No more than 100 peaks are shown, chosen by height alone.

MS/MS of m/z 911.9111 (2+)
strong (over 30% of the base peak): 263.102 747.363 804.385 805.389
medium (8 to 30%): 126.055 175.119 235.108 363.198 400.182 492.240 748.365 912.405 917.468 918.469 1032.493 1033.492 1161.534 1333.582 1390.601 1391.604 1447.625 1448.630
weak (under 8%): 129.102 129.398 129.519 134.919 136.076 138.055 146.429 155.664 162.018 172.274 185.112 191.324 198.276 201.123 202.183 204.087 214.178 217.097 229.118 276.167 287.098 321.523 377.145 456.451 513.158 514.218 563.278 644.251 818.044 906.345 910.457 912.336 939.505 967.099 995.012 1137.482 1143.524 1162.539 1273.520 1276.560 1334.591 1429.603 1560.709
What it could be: {"FDLGGGDEDLGPSAESTR": 0.99}
Modified residues: none
Elemental formula: C75H115N21O32
Theoretical neutral mass: 1821.8017 Da
Cleavage: one end was not made by the enzyme
Residues whose order the peaks leave open: F1-D2, P12-S13
Ion assignments: 804.385 y8, 263.102 b2, 747.363 y7, 805.389 y8 iso1, 917.468 y9, 1447.625 y15, 1161.534 y11, 748.365 y7 iso1, 1032.493 y10, 1391.604 y14 iso1, 1390.601 y14, 1448.630 y15 iso1, 363.198 y3, 235.108 a2, 918.469 y9 iso1, 492.240 y4, 175.119 y1, 1333.582 y13, 1033.492 y10 iso1, 287.098 internal GGGD, 276.167 y2, 1276.560 y12, 563.278 y5, 1162.539 y11 iso1, 906.345 b9, 1334.591 y13 iso1, 1560.709 y16, 1429.603 y15-H2O, 1143.524 y11-H2O, 201.123 internal DL-CO, 229.118 internal DL

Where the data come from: The protease used was trypsin. The mass spectrometer was Q Exactive.